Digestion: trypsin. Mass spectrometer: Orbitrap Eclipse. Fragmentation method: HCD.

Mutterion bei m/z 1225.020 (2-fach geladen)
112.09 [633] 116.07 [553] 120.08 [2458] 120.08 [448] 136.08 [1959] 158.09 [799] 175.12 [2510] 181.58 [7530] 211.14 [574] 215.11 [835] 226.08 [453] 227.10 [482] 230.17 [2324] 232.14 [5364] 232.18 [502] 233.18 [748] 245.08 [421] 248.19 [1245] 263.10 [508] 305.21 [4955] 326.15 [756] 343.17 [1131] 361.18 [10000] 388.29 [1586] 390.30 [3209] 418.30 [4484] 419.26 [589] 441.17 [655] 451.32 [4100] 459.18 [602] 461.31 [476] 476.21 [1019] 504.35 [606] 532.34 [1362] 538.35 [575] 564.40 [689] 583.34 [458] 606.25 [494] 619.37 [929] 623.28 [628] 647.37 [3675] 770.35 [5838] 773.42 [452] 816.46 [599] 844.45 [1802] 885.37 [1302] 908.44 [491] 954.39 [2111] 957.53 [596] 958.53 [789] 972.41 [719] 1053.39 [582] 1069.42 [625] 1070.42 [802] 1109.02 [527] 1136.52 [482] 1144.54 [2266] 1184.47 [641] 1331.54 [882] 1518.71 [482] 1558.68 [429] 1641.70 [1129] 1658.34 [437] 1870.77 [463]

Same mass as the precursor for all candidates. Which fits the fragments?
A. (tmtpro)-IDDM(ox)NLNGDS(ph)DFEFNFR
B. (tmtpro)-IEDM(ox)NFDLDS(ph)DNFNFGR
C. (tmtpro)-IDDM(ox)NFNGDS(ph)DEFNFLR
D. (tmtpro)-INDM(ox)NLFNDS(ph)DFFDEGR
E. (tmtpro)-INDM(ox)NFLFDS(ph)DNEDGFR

(tmtpro)-INDM(ox)NLFNDS(ph)DFFDEGR, option D. b and y ions that find a matching peak: 2 for A, 3 for B, 2 for C, 11 for D and 6 for E.

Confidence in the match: very strong, 99%
Annotation: 175.12 (y(1)); 232.14 (y(2)); 361.18 (y(3)); 476.21 (y(4)); 623.28 (y(5)); 770.35 (y(6)); 885.37 (y(7)); 418.30 (b(1)); 532.34 (b(2)); 647.37 (b(3)); 908.44 (b(5)); 158.09 (y(1)-NH3); 215.11 (y(2)-NH3); 343.17 (y(3)-H2O); 459.18 (y(4)-NH3); 606.25 (y(5)-NH3); 954.39 (y(8)-H3PO4); 1069.42 (y(9)-H3PO4); 844.45 (b(5)-CH4SO); 957.53 (b(6)-CH4SO); 390.30 (a(1)); 504.35 (a(2)); 619.37 (a(3)); 245.08 (int DE); 263.10 (int DF); 112.09 (R-NH3 immonium); 120.08 (F immonium); 305.21 (whole tag); 1070.42 (y(9)-H3PO4 M+1)